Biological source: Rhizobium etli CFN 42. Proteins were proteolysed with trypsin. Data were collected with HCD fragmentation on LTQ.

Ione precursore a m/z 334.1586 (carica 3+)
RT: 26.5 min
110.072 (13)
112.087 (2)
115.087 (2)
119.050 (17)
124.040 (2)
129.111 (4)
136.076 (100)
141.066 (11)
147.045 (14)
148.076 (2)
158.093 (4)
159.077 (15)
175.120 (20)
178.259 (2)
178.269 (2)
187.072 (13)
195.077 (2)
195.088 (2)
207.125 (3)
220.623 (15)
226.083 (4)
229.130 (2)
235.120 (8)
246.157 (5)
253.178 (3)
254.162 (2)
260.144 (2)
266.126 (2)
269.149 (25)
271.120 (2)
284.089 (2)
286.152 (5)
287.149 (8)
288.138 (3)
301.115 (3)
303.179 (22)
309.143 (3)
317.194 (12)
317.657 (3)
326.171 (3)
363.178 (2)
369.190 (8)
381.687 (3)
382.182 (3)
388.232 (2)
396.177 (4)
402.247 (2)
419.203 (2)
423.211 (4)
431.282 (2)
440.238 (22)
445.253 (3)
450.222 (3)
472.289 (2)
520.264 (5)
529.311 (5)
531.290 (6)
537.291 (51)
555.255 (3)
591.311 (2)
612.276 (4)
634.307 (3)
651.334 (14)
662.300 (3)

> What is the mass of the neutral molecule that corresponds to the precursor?
With 1.00728 as the proton mass, (m/z − 1.00728) × 3 = 999.454 Da.

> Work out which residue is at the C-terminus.
The residue is arginine (R).

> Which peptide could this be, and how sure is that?
YGENPHQR (99%)

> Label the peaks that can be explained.
imm. H at 110.072; imm. R-NH3 at 112.087; imm. Y at 136.076; y1-NH3 at 158.093; internal GE-CO at 159.077; y1 at 175.120; internal GE at 187.072; internal PH-CO at 207.125; y3 2+ at 220.623; internal PH at 235.120; internal HQ at 266.126; y4 2+ at 269.149; y2-NH3 at 286.152; internal GEN at 301.115; y2 at 303.179; y5-NH3 2+ at 317.657; y5 2+ at 326.171; internal PHQ at 363.178; y6-H2O 2+ at 381.687; y6-NH3 2+ at 382.182; y7 2+ at 419.203; y3-NH3 at 423.211; y3 at 440.238; y4-NH3 at 520.264; y4 at 537.291; y5-NH3 at 634.307; y5 at 651.334

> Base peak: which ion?
m/z 136.076: imm. Y, the immonium ion of tyrosine.

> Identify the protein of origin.
Bifunctional purine biosynthesis protein PurH (purH, Q2K2T6), residues 228 to 235.